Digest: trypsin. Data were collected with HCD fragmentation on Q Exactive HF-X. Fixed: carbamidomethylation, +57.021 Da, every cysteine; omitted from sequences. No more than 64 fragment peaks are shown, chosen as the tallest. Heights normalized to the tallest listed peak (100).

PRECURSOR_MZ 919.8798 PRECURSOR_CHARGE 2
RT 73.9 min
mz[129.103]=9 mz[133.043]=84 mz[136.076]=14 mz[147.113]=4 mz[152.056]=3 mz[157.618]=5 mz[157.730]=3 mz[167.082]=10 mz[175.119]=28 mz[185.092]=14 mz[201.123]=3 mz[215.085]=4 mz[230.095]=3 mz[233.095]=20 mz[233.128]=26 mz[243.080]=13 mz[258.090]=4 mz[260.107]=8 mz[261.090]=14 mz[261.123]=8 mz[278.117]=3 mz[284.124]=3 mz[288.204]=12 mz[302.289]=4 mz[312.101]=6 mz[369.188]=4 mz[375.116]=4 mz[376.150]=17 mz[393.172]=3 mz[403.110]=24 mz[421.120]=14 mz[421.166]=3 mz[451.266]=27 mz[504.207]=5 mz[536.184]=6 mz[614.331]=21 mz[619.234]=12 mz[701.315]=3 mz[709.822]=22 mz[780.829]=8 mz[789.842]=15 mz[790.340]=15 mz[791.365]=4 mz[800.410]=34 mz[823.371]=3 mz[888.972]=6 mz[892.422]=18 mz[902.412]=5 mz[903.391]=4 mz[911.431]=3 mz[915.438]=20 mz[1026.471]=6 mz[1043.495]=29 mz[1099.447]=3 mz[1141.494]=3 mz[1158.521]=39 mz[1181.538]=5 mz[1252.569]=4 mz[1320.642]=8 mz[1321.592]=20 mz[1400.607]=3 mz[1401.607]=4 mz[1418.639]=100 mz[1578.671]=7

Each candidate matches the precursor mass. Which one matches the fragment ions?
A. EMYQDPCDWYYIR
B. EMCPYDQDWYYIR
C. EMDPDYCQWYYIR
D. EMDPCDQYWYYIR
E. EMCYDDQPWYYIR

Option B.

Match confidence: firm
Ions assigned: {"175.119": "y1", "288.204": "y2", "451.266": "y3", "614.331": "y4", "800.410": "y5", "915.438": "y6", "1043.495": "y7", "1158.521": "y8", "1321.592": "y9", "1418.639": "y10", "709.822": "y10++", "1578.671": "y11", "789.842": "y11++", "261.090": "b2", "421.120": "b3", "1026.471": "y7-NH3", "1141.494": "y8-NH3", "1401.607": "y10-NH3", "701.315": "y10-NH3++", "780.829": "y11-H2O++", "243.080": "b2-H2O", "403.110": "b3-H2O", "233.095": "a2", "230.095": "int(CP-CO)", "233.128": "int(PY-CO)", "258.090": "int(CP)", "261.123": "int(PY)", "376.150": "int(PYD)", "504.207": "int(PYDQ)", "536.184": "int(CPYD)", "619.234": "int(PYDQD)", "133.043": "imm(C(cam))", "136.076": "imm(Y)", "790.340": "y11++ iso1"}